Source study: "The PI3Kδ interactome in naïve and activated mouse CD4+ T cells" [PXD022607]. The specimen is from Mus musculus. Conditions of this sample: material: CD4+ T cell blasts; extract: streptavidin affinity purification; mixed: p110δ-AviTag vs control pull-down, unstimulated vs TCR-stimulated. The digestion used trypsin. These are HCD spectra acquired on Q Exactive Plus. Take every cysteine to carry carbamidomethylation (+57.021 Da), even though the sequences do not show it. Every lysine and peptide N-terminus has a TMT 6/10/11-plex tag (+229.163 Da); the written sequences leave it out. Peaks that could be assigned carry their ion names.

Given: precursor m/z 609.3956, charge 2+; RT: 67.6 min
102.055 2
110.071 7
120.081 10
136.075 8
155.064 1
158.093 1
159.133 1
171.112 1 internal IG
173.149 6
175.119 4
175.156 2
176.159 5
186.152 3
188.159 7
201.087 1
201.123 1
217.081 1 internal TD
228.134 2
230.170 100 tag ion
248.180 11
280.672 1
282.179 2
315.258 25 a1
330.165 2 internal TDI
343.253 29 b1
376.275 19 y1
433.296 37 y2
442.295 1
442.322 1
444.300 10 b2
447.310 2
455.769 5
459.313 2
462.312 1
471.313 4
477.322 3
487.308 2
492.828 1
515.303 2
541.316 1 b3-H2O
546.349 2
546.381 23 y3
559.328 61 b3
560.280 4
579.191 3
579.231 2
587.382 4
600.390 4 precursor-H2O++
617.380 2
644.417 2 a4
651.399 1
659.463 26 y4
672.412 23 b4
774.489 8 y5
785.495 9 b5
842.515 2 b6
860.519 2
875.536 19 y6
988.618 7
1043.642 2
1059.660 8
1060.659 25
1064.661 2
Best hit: ITDIIGK (confidence 98%)
PTMs: only the fixed ones
Chemical formula: C50[13C]8H102N10[15N]2O15
Monoisotopic mass: 1216.7797 Da
Backbone bonds with an ion: 6 of 6
Measured neutral mass: 1216.777 Da